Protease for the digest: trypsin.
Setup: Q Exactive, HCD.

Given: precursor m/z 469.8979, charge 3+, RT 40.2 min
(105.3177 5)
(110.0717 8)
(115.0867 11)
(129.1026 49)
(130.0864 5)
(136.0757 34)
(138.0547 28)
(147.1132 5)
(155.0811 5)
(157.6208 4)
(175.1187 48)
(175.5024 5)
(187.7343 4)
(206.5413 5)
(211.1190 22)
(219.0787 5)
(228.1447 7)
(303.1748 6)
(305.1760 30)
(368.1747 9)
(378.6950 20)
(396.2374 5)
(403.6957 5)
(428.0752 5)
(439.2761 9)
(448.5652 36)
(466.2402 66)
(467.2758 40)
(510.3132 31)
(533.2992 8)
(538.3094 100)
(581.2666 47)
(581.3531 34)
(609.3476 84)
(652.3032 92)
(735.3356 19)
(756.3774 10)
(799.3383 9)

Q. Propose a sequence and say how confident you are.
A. ARPAAAAM[+15.9949]ADYQR (0.99)

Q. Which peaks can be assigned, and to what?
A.
| m/z | ion |
|---|---|
| 136.0757 | immonium Y |
| 175.1187 | y1 |
| 211.1190 | b2-NH3 |
| 219.0787 | AM[+15.9949] internal |
| 228.1447 | b2 |
| 303.1748 | y2 |
| 305.1760 | b7^2 |
| 378.6950 | b8^2 |
| 396.2374 | b4 |
| 439.2761 | a5 |
| 448.5652 | prec-CH4SO^3 |
| 466.2402 | y3 |
| 467.2758 | b5 |
| 510.3132 | a6 |
| 538.3094 | b6 |
| 581.2666 | y4 |
| 581.3531 | a7 |
| 609.3476 | b7 |
| 652.3032 | y5 |
| 735.3356 | y6-CH4SO |
| 756.3774 | b8 |
| 799.3383 | y6 |

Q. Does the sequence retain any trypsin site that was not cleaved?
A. None.

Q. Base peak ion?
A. m/z 538.3094 is b6: the first 6 residues (ARPAAA), charge 1+.